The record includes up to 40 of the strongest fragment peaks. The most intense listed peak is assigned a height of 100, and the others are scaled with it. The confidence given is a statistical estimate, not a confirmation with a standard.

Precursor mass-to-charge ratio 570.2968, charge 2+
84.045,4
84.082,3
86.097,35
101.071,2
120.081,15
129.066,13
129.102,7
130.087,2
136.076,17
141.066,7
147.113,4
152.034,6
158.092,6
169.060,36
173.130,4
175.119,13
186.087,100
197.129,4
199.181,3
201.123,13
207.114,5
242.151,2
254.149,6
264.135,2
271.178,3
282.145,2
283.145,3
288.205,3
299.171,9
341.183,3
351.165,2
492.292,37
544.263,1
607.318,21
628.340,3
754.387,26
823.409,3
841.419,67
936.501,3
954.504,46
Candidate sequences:
1. GQLSFDGFLR - firm, 99%
Modified residues: none
Error: +1.7 ppm
Matched intensity: 83%
Order taken from the database: G1-Q2, G7-F8
Peak identities: 84.045 [imm. Q-NH3], 86.097 [imm. L/I], 101.071 [imm. Q], 120.081 [imm. F], 158.092 [a2], 169.060 [b2-NH3], 173.130 [int. LS-CO], 175.119 [y1], 186.087 [b2], 201.123 [int. LS], 242.151 [int. QL], 271.178 [a3], 282.145 [b3-NH3], 288.205 [y2], 299.171 [b3], 492.292 [y4], 607.318 [y5], 754.387 [y6], 823.409 [y7-H2O], 841.419 [y7], 936.501 [y8-H2O], 954.504 [y8]

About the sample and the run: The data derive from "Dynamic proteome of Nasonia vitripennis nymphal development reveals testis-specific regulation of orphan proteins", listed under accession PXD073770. In terms of species, the sample is from Nasonia vitripennis. Peptides were produced with trypsin as the protease. The instrument was Q Exactive HF.